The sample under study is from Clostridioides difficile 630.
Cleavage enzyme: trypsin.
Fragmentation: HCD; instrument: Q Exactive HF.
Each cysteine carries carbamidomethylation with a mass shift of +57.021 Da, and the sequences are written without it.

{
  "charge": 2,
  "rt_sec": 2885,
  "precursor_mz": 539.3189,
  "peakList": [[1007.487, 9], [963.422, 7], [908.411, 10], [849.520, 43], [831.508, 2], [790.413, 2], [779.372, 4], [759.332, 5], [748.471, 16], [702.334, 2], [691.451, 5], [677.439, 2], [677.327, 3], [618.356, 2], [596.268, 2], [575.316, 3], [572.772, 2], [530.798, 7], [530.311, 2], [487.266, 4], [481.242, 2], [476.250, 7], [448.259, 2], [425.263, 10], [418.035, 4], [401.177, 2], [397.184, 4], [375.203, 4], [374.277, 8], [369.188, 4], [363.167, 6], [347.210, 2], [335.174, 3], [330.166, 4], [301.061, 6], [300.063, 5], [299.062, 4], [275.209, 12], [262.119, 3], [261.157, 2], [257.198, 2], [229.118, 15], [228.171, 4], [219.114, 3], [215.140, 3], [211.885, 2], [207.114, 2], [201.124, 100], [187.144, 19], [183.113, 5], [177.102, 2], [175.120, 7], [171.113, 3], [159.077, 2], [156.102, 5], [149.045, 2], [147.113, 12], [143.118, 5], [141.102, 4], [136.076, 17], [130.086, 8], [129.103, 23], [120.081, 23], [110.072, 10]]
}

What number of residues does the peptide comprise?
Length: 10 residues.

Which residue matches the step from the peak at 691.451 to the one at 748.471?
A gap of 57.020 fits glycine (G), residue mass 57.021.

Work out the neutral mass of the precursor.
1076.623 Da, from (m/z − 1.00728) × 2.

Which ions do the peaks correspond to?
ion	m/z
y1 +K	147.113
y2 +K	275.209
y3 +V	374.277
y6 +GFI	691.451
y7 +G	748.471
y8 +T	849.520
y8(2+)	425.263
b2 +DI	229.118
b3 +T	330.166
y1-H2O	129.103
y1-NH3	130.086
y2-H2O	257.198
y8-H2O	831.508
a2	201.124
precursor-H2O(2+)	530.311
int. TG	159.077
int. IT-CO	187.144
int. IT	215.140
int. VK	228.171
int. GGF	262.119
int. TGGF	363.167
int. GGFI	375.203
Imm-F	120.081

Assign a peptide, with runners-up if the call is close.
DITGGFIVKK - 0.99

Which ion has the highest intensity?
The peak at m/z 201.124 belongs to a2, i.e. the first 2 residues (DI), charge 1+, minus CO.

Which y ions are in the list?
y1, y2, y3, y6, y7 and y8.

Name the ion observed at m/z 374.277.
m/z 374.277 is identified as y3, representing the last 3 residues (VKK), charge 1+.